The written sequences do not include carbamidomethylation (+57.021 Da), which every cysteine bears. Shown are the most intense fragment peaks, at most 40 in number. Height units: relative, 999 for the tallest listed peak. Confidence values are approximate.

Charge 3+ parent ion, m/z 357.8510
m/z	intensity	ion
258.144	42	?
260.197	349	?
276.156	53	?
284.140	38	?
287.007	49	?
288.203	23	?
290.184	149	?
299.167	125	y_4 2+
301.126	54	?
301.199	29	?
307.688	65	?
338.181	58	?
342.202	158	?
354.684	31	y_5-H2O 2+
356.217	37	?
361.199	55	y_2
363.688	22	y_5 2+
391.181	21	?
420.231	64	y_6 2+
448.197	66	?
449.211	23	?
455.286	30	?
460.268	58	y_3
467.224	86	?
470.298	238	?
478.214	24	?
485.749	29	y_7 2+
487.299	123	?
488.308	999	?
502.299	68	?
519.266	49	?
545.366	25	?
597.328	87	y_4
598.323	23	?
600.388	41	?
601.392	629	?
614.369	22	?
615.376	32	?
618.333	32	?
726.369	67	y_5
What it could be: {"TMIEHVWR": 0.90}
Mods: none; Elemental formula: C48H74N14O12S; Error: -1.8 ppm; Species: Myxococcus xanthus; Observed mass: 1070.531 Da

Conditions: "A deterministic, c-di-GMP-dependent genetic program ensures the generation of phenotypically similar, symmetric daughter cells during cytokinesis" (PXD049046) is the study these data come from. The sample material stems from Myxococcus xanthus. Recorded for this sample: material: cells; treatment: biotin 100 µM and cephalexin 35 µg/ml; time: 4 h; medium: 1% CTT liquid medium; extract: streptavidin enrichment of biotinylated proteins, on-bead tryptic digest. Protease used: trypsin. Instrument = Orbitrap Exploris 480; fragmentation = HCD.